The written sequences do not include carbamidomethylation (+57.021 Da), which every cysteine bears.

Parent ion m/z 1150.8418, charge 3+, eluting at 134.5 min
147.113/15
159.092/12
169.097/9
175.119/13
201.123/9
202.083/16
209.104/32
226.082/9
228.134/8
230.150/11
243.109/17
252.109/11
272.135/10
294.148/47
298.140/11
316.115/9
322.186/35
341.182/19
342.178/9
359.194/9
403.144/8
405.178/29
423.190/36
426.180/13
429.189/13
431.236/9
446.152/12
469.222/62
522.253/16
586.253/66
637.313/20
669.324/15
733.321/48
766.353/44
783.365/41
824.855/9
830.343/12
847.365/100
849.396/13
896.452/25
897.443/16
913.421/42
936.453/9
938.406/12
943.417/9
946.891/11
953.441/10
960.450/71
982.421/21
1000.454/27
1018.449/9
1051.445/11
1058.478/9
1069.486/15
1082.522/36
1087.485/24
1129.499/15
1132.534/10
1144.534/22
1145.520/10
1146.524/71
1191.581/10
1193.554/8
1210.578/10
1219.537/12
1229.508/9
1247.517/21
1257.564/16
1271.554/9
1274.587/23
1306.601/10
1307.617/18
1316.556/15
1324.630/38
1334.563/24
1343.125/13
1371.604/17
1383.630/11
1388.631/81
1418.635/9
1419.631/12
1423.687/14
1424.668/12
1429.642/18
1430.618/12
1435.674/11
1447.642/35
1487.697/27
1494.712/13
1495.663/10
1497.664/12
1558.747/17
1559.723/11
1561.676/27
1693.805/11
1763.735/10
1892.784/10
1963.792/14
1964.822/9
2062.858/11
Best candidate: AHIM[+15.9949]PAEFSSCSLNSDEAVNQWLNFYEM[+15.9949]K
Reliability: 99%
Modified residues: oxidation on M4 and oxidation on M28; Chemical formula: C150H220N38O50S3; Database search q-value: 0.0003; Precursor neutral mass: 3449.504 Da
Fragment assignments:
y1	147.11
immonium W	159.09
PA internal	169.10
SL internal	201.12
NS internal	202.08
b2	209.10
LN internal	228.13
y2-CH4SO	230.15
NQ internal	243.11
y2	294.15
PAE internal	298.14
DEA internal	316.12
b3	322.19
VNQ internal	342.18
y3-CH4SO	359.19
SDEA internal	403.14
y3-H2O	405.18
y3	423.19
NQW internal	429.19
NSDE internal	446.15
b4	469.22
y4-CH4SO	522.25
y4	586.25
b6	637.31
y5-CH4SO	669.32
y5	733.32
b7	766.35
y6-CH4SO	783.37
b15²⁺	824.86
y6-NH3	830.34
y6	847.37
y7-CH4SO	896.45
b8	913.42
b9-CH4SO	936.45
y7-NH3	943.42
b17²⁺	946.89
y7	960.45
b18²⁺	982.42
b9	1000.45
b10-H2O	1069.49
y8-CH4SO	1082.52
b10	1087.49
y8-NH3	1129.50
y8	1146.52
b11-H2O	1229.51
b11	1247.52
y9-NH3	1257.56
y9	1274.59
y10-CH4SO	1324.63
b12	1334.56
y10-NH3	1371.60
b13-CH4SO	1383.63
y10	1388.63
a13	1419.63
b13	1447.64
y11	1487.70
y12	1558.75
b14	1561.68
b16	1763.74
b17	1892.78

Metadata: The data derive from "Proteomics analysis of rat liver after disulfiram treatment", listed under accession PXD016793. organism=Rattus norvegicus. Conditions of this sample: strain: Sprague-Dawley; material: liver; treatment: disulfiram; dose: 100 mg/kg body weight; medium: standard diet; time: 12 weeks. Digestion enzyme: trypsin. How were the spectra acquired? On Q Exactive, using HCD.